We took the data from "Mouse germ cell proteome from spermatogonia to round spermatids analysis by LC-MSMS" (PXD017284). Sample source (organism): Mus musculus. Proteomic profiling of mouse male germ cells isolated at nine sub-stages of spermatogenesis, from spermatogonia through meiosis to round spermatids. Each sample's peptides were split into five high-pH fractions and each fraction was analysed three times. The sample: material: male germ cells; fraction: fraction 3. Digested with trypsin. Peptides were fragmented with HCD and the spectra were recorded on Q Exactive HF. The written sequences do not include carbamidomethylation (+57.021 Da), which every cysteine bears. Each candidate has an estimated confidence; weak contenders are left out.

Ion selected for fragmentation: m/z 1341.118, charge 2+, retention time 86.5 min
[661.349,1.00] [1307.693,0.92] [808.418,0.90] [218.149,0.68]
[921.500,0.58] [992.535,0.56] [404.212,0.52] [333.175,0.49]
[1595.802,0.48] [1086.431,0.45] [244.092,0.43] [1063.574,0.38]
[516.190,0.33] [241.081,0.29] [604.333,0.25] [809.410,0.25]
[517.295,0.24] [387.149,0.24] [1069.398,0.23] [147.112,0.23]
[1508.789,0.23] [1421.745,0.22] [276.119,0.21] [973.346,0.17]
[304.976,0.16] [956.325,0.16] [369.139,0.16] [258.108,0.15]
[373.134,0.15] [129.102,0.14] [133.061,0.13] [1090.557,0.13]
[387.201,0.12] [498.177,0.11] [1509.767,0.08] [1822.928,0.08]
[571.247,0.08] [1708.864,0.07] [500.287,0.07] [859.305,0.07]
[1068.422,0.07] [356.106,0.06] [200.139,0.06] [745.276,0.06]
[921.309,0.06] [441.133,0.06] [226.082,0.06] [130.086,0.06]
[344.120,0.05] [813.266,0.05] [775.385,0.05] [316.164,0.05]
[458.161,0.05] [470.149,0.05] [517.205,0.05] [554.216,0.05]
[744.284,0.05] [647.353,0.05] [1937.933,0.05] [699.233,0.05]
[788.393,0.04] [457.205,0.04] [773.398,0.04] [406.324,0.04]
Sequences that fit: unknown
Observed mass: 2680.221 Da